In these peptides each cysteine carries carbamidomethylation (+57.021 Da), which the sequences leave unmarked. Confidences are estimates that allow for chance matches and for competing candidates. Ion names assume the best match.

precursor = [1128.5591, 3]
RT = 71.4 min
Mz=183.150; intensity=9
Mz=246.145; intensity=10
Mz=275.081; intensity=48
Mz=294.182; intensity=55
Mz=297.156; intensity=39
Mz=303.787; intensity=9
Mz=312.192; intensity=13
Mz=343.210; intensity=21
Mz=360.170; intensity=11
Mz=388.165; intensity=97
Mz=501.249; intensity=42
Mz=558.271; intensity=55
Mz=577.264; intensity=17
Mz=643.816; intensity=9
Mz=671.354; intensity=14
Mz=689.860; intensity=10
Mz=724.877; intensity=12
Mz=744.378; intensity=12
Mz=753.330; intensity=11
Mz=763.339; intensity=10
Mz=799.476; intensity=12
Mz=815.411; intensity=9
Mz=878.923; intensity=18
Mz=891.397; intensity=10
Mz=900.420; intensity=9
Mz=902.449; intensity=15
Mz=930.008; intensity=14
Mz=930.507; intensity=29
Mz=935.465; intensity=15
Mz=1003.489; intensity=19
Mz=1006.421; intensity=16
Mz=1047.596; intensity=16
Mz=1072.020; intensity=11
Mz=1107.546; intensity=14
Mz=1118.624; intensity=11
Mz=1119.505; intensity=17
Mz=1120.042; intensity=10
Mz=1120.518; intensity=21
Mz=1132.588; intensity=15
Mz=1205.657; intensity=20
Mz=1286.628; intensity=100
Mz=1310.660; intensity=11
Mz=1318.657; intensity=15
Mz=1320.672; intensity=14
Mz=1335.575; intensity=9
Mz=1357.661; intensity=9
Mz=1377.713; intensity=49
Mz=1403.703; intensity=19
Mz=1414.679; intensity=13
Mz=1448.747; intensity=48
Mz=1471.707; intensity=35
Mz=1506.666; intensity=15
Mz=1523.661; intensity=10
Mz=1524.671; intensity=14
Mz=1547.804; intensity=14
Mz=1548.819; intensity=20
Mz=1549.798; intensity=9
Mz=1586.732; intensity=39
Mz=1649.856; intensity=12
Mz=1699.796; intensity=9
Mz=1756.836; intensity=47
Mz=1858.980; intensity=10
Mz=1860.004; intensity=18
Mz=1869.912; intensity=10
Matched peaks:
| m/z | ion |
|---|---|
| 294.18 | int TPL-H2O |
| 312.19 | int TPL |
| 343.21 | y3 |
| 577.26 | b5 |
| 724.88 | y14(2+) |
| 763.34 | b6 |
| 799.48 | y7 |
| 891.40 | b7 |
| 1006.42 | b8 |
| 1047.60 | y9 |
| 1118.62 | y10 |
| 1119.51 | b9 |
| 1120.52 | b9+i |
| 1205.66 | y11 |
| 1320.67 | y12 |
| 1335.58 | b11 |
| 1377.71 | y13 |
| 1448.75 | y14 |
| 1523.66 | b13 |
| 1524.67 | b13+i |
| 1549.80 | y15 |
Peptide call: TPSYQWQDITDSTPLTTAGDSATFTINKPAR
Posterior probability: 99%
Monoisotopic mass: 3382.6317 Da
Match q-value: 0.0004
Observed mass: 3382.655 Da
Order not shown by the fragments: T1-Q5, T10-D11, S12-T13, P14-T16, T23-F24, T25-K28, P29-R31

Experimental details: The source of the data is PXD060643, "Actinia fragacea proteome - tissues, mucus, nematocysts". The analysed material came from Actinia fragacea. Conditions of this sample: extract: SDT buffer protein extract, trypsin digest. The peptides come from proteins digested with trypsin. Note that the data were acquired on Q Exactive HF with HCD fragmentation.